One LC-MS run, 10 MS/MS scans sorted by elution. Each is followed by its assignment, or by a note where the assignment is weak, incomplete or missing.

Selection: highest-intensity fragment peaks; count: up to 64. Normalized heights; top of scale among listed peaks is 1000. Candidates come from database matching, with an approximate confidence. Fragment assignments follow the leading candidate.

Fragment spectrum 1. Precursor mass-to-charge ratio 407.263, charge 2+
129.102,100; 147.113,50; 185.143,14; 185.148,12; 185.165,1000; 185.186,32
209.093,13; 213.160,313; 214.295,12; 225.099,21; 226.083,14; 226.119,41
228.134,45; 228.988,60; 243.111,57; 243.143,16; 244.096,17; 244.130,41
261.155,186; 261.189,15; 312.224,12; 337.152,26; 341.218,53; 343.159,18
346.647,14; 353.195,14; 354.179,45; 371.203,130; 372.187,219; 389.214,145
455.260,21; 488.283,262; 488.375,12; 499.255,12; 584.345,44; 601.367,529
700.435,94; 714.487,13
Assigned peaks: y1 at 147.113, y2 at 261.155, y3 at 389.214, y5 at 601.367, y6 at 700.435, b2 at 213.160, b3 at 312.224, y1-H2O at 129.102, y2-NH3 at 244.130, y3-H2O at 371.203, y3-NH3 at 372.187, y4-NH3++ at 243.143, y5-NH3 at 584.345, a2 at 185.165, int(QN) at 243.111, int(VIQ) at 341.218, int(VIQN) at 455.260
Peptide candidates:
1. LVVIQNK	highly likely, 90%

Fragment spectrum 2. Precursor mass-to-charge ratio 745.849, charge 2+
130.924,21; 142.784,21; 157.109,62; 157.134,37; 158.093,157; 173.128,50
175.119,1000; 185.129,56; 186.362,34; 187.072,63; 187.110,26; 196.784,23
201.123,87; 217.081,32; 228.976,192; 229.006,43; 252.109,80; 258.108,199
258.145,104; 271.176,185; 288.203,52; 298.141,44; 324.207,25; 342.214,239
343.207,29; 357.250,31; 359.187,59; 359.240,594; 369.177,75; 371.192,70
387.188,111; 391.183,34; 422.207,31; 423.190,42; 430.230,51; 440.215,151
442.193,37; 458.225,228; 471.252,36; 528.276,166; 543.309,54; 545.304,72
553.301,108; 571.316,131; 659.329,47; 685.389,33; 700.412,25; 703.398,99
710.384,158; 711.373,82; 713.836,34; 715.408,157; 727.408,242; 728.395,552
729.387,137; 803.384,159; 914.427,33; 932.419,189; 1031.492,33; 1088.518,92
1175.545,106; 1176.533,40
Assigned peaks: y1 at 175.119, y6 at 659.329, y8 at 803.384, y9 at 932.419, y10 at 1031.492, y11 at 1088.518, y12 at 1175.545, b2 at 187.110, y1-H2O at 157.109, y1-NH3 at 158.093, b3-H2O at 298.141, b5-H2O at 442.193
Peptide candidates:
1. VSESGVEGSGPMAQR	almost certain, 99%

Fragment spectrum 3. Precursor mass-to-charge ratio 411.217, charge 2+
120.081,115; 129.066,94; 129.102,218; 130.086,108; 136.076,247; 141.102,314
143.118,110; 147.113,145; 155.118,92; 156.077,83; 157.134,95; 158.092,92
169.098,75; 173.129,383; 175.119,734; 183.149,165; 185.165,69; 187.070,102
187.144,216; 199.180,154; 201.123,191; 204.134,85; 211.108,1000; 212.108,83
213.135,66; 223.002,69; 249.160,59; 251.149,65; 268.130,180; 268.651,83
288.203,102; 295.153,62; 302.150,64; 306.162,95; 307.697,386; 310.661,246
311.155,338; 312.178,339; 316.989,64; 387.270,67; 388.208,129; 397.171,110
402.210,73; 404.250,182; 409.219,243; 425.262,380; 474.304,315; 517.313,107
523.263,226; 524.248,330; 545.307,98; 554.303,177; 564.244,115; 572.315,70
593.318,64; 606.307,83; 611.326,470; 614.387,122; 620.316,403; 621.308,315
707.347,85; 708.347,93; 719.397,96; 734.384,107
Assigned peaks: no ion series assigned
Peptide candidates: unknown

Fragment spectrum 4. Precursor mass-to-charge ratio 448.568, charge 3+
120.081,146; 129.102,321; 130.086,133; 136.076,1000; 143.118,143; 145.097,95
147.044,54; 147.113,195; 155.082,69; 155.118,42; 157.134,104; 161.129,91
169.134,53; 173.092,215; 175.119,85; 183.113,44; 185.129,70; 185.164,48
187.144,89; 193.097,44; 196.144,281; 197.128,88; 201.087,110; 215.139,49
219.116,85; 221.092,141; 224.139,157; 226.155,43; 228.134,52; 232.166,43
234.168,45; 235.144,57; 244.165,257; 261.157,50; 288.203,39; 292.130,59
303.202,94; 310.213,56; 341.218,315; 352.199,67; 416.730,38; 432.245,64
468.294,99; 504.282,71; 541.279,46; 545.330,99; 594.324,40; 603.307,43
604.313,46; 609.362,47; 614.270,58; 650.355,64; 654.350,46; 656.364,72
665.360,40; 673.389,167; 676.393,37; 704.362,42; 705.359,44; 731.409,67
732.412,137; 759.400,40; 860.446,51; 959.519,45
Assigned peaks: no ion series assigned
Peptide candidates: unidentified

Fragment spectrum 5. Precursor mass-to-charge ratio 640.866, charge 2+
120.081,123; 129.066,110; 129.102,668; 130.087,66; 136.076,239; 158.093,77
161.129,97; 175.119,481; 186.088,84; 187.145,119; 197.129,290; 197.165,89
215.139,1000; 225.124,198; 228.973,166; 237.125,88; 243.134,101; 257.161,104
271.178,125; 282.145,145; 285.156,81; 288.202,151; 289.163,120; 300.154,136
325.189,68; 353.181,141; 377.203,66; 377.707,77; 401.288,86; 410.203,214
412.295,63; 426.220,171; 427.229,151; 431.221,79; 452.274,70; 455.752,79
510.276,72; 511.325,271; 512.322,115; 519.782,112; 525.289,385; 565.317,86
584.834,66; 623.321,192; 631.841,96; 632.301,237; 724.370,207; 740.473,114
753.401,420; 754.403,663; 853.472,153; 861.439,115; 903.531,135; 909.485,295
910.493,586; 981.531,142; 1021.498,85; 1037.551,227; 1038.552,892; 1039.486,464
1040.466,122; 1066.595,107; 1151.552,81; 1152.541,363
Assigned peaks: y5 at 511.325, y7 at 740.473, y8 at 903.531, y8++ at 452.274, y9 at 1066.595, b2 at 215.139, y1-H2O at 129.102, y1-NH3 at 130.087, y9-NH3++ at 525.289, b2-H2O at 197.129, a2 at 187.145, imm. Y at 136.076
Peptide candidates:
1. ITYYTKPPGLK	more likely than not, 70%
2. anything else	less likely, 30%

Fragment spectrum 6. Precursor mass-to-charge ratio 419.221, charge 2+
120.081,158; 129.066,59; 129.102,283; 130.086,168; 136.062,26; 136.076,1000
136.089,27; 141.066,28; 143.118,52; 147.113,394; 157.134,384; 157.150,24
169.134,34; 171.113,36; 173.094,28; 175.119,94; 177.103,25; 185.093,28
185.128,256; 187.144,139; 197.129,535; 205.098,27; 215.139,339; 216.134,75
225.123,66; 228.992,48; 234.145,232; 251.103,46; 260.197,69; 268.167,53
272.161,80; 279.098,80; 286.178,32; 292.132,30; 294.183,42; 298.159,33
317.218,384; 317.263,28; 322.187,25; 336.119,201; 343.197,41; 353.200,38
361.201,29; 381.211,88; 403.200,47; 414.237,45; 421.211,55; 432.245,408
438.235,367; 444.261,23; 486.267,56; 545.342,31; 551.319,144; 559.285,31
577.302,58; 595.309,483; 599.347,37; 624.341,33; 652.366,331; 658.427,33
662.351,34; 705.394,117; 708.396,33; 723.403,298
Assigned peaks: y1 at 147.113, y2 at 260.197, y3 at 317.218, y4 at 432.245, y5 at 595.309, y5++ at 298.159, y6 at 708.396, y1-H2O at 129.102, y1-NH3 at 130.086, y4-H2O at 414.237, y5-H2O at 577.302, b2-H2O at 225.123, a2 at 215.139, int(GI-CO) at 143.118, int(GI) at 171.113, int(YD-CO) at 251.103, int(YD) at 279.098, int(YDG) at 336.119, imm. Y at 136.076
Peptide candidates:
1. EIYDGIK	highly likely, 90%
2. ELYDGLK	less likely, 10%

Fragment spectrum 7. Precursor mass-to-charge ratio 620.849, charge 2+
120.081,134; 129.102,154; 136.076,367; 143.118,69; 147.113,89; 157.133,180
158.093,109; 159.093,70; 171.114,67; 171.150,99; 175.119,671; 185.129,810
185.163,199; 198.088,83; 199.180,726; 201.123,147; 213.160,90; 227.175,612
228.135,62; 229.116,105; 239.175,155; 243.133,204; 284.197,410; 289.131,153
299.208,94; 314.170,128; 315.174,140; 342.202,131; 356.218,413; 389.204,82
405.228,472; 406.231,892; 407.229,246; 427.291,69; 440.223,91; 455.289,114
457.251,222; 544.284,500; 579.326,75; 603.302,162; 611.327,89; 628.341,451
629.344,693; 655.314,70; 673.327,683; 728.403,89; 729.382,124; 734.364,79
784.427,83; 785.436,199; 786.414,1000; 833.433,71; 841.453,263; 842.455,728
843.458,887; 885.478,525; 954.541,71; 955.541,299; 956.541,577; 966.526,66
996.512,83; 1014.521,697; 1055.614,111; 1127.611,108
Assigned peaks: y1 at 147.113, y6 at 786.414, y9 at 1127.611, b2 at 229.116, b3 at 342.202, b4 at 455.289, y1-H2O at 129.102, a2 at 201.123, a4 at 427.291
Peptide candidates:
1. LDILPQEREK	about even, 40%
2. anything else	about even, 60%

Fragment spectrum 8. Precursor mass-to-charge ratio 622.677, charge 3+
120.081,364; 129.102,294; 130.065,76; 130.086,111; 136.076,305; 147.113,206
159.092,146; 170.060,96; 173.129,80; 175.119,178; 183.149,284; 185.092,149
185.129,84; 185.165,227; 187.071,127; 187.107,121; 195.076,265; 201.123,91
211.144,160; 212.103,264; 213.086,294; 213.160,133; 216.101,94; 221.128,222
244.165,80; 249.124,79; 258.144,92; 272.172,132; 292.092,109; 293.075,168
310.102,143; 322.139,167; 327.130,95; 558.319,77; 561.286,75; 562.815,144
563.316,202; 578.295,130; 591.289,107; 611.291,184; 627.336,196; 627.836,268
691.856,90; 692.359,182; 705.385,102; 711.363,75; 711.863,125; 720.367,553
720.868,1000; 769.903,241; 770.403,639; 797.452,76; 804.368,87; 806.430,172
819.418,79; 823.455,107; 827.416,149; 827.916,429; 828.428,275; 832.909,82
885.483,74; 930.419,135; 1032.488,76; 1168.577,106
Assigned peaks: no ion series assigned
Peptide candidates: no reliable match

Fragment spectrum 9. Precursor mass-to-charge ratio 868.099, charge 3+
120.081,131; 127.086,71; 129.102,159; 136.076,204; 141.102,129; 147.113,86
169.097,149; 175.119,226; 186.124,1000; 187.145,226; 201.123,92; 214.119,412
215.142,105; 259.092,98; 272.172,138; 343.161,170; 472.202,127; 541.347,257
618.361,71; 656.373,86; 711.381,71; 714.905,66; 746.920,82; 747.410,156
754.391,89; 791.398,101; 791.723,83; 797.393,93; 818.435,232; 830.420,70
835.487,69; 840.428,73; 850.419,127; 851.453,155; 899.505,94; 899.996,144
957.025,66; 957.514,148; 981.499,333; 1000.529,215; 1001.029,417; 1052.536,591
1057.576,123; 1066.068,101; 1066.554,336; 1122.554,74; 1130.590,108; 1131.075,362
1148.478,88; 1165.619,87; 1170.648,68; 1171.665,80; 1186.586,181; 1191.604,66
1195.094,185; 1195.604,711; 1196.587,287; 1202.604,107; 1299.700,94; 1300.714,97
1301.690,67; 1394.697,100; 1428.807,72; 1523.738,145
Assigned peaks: no ion series assigned
Peptide candidates: no confident match

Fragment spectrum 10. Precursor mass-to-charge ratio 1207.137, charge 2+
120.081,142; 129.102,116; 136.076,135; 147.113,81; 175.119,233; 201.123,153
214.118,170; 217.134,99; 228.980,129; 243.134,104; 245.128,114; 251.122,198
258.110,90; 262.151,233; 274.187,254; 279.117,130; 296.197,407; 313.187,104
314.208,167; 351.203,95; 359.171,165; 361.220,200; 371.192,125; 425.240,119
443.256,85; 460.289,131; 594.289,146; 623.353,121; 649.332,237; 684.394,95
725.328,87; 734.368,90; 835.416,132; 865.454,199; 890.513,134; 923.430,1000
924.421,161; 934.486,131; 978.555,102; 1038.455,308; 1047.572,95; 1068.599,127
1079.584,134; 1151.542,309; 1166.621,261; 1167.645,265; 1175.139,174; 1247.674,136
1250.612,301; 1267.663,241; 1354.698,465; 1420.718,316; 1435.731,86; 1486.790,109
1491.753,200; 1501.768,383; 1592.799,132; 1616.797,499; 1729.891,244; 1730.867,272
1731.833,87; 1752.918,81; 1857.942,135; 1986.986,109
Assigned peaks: y1 at 147.113, y12 at 1501.768, y13 at 1616.797, y14 at 1729.891, y14++ at 865.454, b4 at 371.192, b7 at 684.394, b10 at 1068.599, y1-H2O at 129.102, imm. F at 120.081, imm. Y at 136.076
Peptide candidates:
1. AGLESLLLDRFGFYEDVKVNK	more likely than not, 70%
2. anything else	less likely, 30%

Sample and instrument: Experimental condition: organism: Metallosphaera javensis; material: whole cells; treatment: none (host monoculture). Digestion was done with trypsin. Acquisition details: instrument Orbitrap Exploris 480, fragmentation HCD.